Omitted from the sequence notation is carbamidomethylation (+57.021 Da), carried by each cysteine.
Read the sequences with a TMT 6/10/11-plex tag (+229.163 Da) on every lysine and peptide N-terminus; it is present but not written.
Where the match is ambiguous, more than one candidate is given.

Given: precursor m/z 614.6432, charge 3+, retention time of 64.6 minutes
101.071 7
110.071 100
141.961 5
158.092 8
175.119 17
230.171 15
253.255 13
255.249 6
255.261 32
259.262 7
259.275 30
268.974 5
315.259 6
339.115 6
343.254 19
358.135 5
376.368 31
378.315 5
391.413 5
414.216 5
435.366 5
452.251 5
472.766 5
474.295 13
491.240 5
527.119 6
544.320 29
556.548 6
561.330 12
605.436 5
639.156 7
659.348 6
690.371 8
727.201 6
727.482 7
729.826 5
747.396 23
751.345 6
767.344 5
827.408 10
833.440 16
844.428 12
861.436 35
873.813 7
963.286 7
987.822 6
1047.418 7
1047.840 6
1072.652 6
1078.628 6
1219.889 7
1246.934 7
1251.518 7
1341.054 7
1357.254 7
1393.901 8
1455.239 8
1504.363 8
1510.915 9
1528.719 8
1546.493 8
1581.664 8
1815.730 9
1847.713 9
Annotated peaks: y(1)+ +R at 175.119, y(5)+ at 544.320, y(6)+ +D at 659.348, y(8)+ +NA at 844.428, b(1)+ +L at 343.254, b(2)+ +M at 474.295, b(3)+ +S at 561.330, b(4)+ +E at 690.371, b(5)+ +G at 747.396, b(6)+ +N at 861.436, y(1)-NH3+ at 158.092, y(8)-NH3+ at 827.408, a(1)+ at 315.259, a(6)+ at 833.440, internal-NADG at 358.135, imm. Q at 101.071, imm. H at 110.071, intact tag at 230.171
Call: LMSEGNHNADGIAQR
Confidence in the match: 0.99
Modified residues: only the fixed ones
Mass error: +1.3 ppm
Explained intensity: 47%
Cleavages seen: 10 of 14
Residues whose order the peaks leave open: N8-A9, G11-Q14

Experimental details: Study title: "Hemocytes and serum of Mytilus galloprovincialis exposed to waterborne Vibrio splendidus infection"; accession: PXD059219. The sample was prepared from Mytilus galloprovincialis. Sample conditions: run type: fraction series; material: hemocytes; tmt mix: 5 control and 5 Vibrio splendidus infected pools; fraction: high pH fraction 6. Cleaved with trypsin. Instrument of acquisition: LTQ Orbitrap Elite.